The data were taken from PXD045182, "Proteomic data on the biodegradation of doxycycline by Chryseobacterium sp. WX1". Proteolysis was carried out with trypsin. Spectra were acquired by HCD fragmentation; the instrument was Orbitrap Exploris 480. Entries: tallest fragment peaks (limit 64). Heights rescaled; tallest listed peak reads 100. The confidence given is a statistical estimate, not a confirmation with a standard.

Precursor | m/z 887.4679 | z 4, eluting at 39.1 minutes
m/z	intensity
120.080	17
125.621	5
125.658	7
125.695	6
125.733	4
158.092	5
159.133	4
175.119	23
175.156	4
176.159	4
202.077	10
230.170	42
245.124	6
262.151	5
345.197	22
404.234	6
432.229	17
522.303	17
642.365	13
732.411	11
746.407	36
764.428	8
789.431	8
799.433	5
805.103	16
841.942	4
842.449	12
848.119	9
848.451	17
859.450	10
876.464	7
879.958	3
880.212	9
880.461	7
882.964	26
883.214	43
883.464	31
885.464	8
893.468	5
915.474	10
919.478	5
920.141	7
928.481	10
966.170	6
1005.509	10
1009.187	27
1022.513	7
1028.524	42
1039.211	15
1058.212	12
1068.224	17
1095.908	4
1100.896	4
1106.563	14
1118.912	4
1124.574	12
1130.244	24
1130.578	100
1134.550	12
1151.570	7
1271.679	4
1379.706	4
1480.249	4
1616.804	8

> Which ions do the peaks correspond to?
[(883.214, "precursor-NH3^4"), (1028.524, "y15^2"), (230.170, "intact tag"), (746.407, "b9^2"), (883.464, "precursor-NH3^4+i"), (1009.187, "b20^3"), (882.964, "precursor-H2O^4"), (175.119, "y1"), (345.197, "b1"), (1068.224, "y23^3"), (120.080, "imm. F"), (848.451, "y17^3+i"), (432.229, "b2"), (522.303, "y4"), (805.103, "y16^3"), (1039.211, "y22^3"), (642.365, "b4"), (1134.550, "b8"), (842.449, "b16^3"), (1058.212, "b21^3"), (928.481, "b18^3"), (1005.509, "b7"), (915.474, "y13^2"), (859.450, "b11^2"), (848.119, "y17^3"), (789.431, "b5"), (764.428, "y6"), (885.464, "b17^3"), (920.141, "y19^3"), (876.464, "b6"), (1022.513, "y8"), (404.234, "a2"), (245.124, "y2-NH3"), (966.170, "b19^3"), (262.151, "y2"), (893.468, "y7"), (158.092, "y1-NH3"), (799.433, "b15^3"), (1095.908, "b22^3"), (1379.706, "y19^2"), (841.942, "y12^2"), (1271.679, "y17^2")]

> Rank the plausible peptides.
(+229.16)-DSPLFSEEK(+229.16)PEFSSK(+229.16)EEELEFLSR
Match confidence: 99%